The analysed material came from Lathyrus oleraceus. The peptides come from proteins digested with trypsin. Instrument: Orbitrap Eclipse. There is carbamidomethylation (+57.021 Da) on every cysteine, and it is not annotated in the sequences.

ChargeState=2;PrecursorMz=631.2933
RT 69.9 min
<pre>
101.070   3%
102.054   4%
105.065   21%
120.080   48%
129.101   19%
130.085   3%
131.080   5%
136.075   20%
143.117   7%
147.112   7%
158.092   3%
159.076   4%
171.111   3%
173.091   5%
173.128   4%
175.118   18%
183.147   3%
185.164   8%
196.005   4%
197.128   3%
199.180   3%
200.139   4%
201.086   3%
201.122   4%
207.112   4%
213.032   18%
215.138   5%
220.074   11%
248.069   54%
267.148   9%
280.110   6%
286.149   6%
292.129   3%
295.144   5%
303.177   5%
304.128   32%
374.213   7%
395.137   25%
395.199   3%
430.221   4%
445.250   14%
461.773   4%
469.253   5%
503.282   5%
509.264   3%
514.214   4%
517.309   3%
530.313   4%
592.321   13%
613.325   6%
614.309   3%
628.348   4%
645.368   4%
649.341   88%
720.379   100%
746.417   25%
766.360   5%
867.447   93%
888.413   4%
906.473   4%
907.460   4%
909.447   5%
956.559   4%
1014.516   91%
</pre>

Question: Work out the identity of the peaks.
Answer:
- y1, 175.118
- y2, 303.177
- y3, 374.213
- y4, 445.250
- y5, 592.321
- y6, 649.341
- y7, 720.379
- y8, 867.447
- y9, 1014.516
- b2, 248.069
- b3, 395.137
- y1-NH3, 158.092
- y2-NH3, 286.149
- a2, 220.074
- int(FF-CO), 267.148
- int(FF), 295.144
- immonium Q, 101.070
- immonium F, 120.080

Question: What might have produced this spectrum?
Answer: SCFFAGFAAQR [confident, 99%]

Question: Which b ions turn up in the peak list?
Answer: b2 and b3.